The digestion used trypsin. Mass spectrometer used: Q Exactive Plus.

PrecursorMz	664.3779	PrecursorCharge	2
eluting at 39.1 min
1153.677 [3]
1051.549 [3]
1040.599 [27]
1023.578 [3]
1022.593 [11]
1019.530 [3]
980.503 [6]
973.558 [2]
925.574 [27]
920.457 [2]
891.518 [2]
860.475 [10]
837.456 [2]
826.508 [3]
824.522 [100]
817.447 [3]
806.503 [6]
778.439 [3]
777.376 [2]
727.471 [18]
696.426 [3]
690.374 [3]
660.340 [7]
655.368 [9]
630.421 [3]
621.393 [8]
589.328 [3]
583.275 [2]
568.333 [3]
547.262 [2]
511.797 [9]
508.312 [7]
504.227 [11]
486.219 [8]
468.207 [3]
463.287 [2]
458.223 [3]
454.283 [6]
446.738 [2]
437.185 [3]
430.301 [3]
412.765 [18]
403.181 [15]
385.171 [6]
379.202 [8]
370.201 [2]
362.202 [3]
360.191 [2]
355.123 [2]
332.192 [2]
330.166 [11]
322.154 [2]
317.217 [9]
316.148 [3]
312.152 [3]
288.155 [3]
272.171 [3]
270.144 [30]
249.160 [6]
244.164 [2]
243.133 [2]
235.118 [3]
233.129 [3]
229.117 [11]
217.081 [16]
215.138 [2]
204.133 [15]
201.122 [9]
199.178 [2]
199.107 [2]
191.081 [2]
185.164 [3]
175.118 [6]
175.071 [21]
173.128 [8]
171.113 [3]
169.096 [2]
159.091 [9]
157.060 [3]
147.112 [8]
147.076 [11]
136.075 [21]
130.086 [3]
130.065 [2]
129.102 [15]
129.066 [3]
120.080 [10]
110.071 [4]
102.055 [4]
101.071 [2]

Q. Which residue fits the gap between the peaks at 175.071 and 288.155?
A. A residue mass of 113.084, that of leucine or isoleucine (L/I), matches the observed gap of 113.084.

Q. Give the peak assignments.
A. y1 at 147.112, y2 at 204.133, y3 at 317.217, y4 at 430.301, y6 at 630.421, y7 at 727.471, y8 at 824.522, y8^2+ at 412.765, y9 at 925.574, y9^2+ at 463.287, y10 at 1040.599, y11 at 1153.677, b2 at 175.071, b3 at 288.155, b4 at 403.181, b5 at 504.227, y1-H2O at 129.102, y1-NH3 at 130.086, y8-H2O at 806.503, y9-H2O^2+ at 454.283, y10-H2O at 1022.593, y10-NH3 at 1023.578, y10-H2O^2+ at 511.797, y11-H2O^2+ at 568.333, b2-H2O at 157.060, b3-H2O at 270.144, b4-H2O at 385.171, b5-H2O at 486.219, b6-H2O at 583.275, a2 at 147.076, p-H2O^2+ at 655.368, LG internal at 171.113, SL-CO internal at 173.128, TP internal at 199.107, SL internal at 201.122, DT internal at 217.081, LD internal at 229.117, LDT-H2O internal at 312.152, SLD internal at 316.148, LDT internal at 330.166, PPSLL internal at 508.312, PPSLLL internal at 621.393

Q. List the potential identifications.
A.
1) SSLDTPPSLLLGK | 99%

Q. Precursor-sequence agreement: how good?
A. The mass error is +1.3 ppm, as the calculated m/z is 664.3770.

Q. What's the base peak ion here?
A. The ion y8 accounts for m/z 824.522: the last 8 residues (PPSLLLGK), charge 1+.